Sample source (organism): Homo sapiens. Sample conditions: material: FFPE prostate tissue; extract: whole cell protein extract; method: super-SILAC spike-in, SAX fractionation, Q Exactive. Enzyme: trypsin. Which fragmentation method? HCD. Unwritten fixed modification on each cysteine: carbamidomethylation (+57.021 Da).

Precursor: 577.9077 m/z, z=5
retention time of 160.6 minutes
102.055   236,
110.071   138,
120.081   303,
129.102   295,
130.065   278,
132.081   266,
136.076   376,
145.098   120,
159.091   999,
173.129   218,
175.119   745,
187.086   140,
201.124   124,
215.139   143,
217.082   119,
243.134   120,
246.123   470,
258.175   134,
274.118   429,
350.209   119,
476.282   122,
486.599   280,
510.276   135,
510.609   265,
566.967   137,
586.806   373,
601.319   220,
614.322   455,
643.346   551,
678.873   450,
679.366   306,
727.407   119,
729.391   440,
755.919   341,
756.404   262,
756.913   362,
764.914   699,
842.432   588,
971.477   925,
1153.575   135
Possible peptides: {"SLRQQ[Deamidated]LDELSWATALAEGERDALRR": "50%", "SLRQ[Deamidated]QLDELSWATALAEGERDALRR": "50%"}
The fragments leave the site open.
Source protein: Synemin (SYNM, O15061)
Location: 66-90
Taxon: Homo sapiens
Fragment ions, taking the likeliest candidate: y1 +R (175.119); y4^2+ +ALR (258.175); y10^2+ (586.806); y11^2+ +L (643.346); y12^2+ +A (678.873); y13^2+ +T (729.391); y13^3+ (486.599); y14^2+ +A (764.914); y14^3+ (510.276); y16^3+ +SW (601.319); b2 +SL (201.124); b5 +RQQ[Deamidated] (614.322); b6 +L (727.407); b7 +D (842.432); b8 +E (971.477); y14-H2O^2+ (755.919); y14-NH3^2+ (756.404); b10-H2O (1153.575); a2 (173.129); Q[Deamidated]L-CO internal (215.139); Q[Deamidated]L internal (243.134); SW-CO internal (246.123); SW internal (274.118); imm(E) (102.055); imm(W) (159.091); y14-NH3^2+ M+1 (756.913)